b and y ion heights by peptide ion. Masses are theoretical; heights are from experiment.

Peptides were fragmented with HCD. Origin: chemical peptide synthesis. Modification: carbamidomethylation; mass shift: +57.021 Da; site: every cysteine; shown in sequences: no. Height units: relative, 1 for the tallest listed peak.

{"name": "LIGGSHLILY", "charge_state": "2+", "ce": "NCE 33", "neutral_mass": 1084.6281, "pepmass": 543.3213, "peaks": [[182.081,0.33,"y1"],[227.175,0.24,"b2"],[283.158,0.01,"b6++"],[284.197,0.01,"b3"],[295.165,0.18,"y2"],[339.700,0.05,"b7++"],[565.309,1.00,"b6"],[658.392,0.03,"y5"],[678.393,0.91,"b7"],[791.477,0.39,"b8"],[859.467,0.28,"y8"],[904.561,0.08,"b9"],[972.551,0.05,"y9"]]}

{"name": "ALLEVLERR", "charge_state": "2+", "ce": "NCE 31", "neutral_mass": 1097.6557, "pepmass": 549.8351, "peaks": [[175.119,0.87,"y1"],[185.128,0.64,"b2"],[287.177,0.03,"y4++"],[298.213,0.29,"b3"],[331.220,1.00,"y2"],[336.711,0.56,"y5++"],[401.233,0.13,"y6++"],[427.255,0.34,"b4"],[457.775,0.64,"y7++"],[460.263,0.11,"y3"],[514.317,0.27,"y8++"],[526.324,0.28,"b5"],[573.347,0.21,"y4"],[639.408,0.12,"b6"],[672.415,0.20,"y5"],[768.450,0.12,"b7"],[801.458,0.19,"y6"],[914.542,0.13,"y7"],[924.551,0.32,"b8"]]}

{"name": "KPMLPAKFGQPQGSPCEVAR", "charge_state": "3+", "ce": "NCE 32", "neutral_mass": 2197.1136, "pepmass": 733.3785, "peaks": [[175.119,0.20,"y1"],[226.155,0.11,"b2"],[345.224,0.08,"y3"],[366.179,0.19,"y6++"],[470.280,0.27,"b4"],[550.761,0.43,"y10++"],[638.369,0.12,"b6"],[731.350,0.44,"y6"],[816.402,0.05,"y15++"],[818.383,0.11,"y7"],[864.928,0.47,"y16++"],[875.404,0.59,"y8"],[921.470,0.19,"y17++"],[1003.463,0.17,"y9"],[1035.517,0.17,"y19++"],[1098.613,0.16,"b10"],[1100.515,1.00,"y10"],[1285.595,0.17,"y12"],[1432.664,0.17,"y13"],[1728.849,0.07,"y16"]]}

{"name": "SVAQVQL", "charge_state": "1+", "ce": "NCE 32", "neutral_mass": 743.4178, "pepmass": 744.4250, "peaks": [[187.108,0.86,"b2"],[258.145,0.39,"b3"],[260.160,0.47,"y2"],[359.229,0.24,"y3"],[386.203,1.00,"b4"],[485.272,0.44,"b5"]]}